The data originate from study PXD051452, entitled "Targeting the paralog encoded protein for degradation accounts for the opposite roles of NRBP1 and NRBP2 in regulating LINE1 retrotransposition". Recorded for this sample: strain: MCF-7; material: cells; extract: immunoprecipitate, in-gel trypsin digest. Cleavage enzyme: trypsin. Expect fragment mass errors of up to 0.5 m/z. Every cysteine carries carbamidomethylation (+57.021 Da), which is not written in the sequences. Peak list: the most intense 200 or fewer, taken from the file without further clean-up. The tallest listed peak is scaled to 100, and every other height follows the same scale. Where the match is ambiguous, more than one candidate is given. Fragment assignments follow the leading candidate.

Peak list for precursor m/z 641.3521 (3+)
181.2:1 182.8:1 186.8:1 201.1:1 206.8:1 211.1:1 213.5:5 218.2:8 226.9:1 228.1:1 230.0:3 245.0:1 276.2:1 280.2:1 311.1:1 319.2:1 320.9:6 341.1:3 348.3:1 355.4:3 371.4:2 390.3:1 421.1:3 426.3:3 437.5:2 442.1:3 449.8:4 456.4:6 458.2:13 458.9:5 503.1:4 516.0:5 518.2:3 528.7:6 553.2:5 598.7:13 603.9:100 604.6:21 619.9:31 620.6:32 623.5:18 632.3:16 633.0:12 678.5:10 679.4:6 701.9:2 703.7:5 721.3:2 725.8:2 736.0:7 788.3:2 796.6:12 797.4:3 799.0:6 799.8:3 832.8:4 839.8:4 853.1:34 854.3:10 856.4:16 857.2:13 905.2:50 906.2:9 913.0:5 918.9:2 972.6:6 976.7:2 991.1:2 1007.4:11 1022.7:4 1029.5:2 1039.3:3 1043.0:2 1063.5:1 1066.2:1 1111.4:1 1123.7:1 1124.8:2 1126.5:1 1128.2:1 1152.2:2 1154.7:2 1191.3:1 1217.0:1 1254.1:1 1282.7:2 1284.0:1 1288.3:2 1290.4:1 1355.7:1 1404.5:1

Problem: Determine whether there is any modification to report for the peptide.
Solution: Reportable modification: yes; oxidation on M10.

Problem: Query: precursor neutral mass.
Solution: 1921.034 Da = 3 × (m/z − 1.00728).

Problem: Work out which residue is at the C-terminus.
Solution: The residue is lysine (K).

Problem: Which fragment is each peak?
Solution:
218.2,y_2
320.9,y_6++
426.3,a_4
458.2,y_8++
503.1,y_5
516.0,y_9++
603.9,y_16+++
619.9,y_11-H2O++
633.0,b_11-H2O++
678.5,y_12++
788.3,b_14++
799.0,y_14++
853.1,b_15++
856.4,y_15++
905.2,y_16++
1007.4,b_9
1154.7,b_10

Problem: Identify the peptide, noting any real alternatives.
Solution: {"IPDQLVILDM[Oxidation]KHGVEAK": "very strong"}

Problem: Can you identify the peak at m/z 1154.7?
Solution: The ion observed at m/z 1154.7 is b_10. It represents the first 10 residues (IPDQLVILDM), charge 1+.

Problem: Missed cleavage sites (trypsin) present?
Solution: 1 left uncut: after K11.